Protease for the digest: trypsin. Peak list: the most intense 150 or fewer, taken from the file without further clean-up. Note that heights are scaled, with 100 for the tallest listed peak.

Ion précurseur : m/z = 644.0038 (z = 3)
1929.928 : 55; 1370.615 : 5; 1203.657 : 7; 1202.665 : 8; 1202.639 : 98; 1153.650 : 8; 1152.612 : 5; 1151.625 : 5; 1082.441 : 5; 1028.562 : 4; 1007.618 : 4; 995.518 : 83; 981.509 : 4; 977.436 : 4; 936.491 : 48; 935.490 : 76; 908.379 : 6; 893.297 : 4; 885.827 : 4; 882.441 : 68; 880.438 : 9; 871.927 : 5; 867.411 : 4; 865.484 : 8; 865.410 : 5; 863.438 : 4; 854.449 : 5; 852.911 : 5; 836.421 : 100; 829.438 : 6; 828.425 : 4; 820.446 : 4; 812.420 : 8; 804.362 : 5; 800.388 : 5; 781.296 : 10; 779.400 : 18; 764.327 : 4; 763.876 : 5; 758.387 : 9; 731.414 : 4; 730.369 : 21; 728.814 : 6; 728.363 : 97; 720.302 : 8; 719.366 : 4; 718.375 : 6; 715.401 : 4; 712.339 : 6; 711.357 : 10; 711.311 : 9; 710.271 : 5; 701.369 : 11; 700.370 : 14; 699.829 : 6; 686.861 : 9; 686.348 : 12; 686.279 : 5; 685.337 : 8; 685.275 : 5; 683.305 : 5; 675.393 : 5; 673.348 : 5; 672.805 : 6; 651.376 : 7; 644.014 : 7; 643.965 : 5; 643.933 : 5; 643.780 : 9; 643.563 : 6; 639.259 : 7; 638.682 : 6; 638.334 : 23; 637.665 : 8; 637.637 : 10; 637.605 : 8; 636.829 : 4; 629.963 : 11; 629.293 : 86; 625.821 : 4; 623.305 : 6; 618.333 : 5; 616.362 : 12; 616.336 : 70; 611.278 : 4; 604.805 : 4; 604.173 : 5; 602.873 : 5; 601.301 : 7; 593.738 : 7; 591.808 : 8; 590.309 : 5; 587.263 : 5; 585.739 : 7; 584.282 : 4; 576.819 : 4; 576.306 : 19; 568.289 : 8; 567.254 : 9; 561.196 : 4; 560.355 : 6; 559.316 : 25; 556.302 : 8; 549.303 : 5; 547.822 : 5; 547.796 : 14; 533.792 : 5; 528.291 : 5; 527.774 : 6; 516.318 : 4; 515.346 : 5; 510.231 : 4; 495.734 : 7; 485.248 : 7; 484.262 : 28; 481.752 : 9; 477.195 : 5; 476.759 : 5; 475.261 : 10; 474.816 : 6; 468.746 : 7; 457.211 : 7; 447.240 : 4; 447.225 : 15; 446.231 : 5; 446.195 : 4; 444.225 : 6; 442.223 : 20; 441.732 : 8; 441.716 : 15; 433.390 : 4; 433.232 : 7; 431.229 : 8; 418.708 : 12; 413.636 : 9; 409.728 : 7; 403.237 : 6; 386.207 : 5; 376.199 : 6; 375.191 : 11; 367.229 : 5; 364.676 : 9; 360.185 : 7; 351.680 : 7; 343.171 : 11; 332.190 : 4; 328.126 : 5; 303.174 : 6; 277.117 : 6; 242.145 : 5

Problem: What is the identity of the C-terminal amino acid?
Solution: Arginine, written R.

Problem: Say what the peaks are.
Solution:
375.191  y3
446.231  y4
559.316  y5
616.336  y6
779.400  y7
836.421  y8
418.708  y8(2+)
935.490  y9
1202.639  y12
568.289  y17(3+)
386.207  b4
629.293  b6
728.363  b7
882.441  b9
441.716  b9(2+)
995.518  b10
547.796  b11(2+)
1151.625  b12
576.306  b12(2+)
686.348  b14(2+)
611.278  b6-H2O
865.410  b9-NH3
601.301  a6
700.370  a7
638.334  p-NH3(3+)
367.229  internal VPGI
376.199  y3 isotope
701.369  a7 isotope
936.491  y9 isotope

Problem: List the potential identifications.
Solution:
#1 RAGTENVPGIVGYGLAAER (confidence 0.99)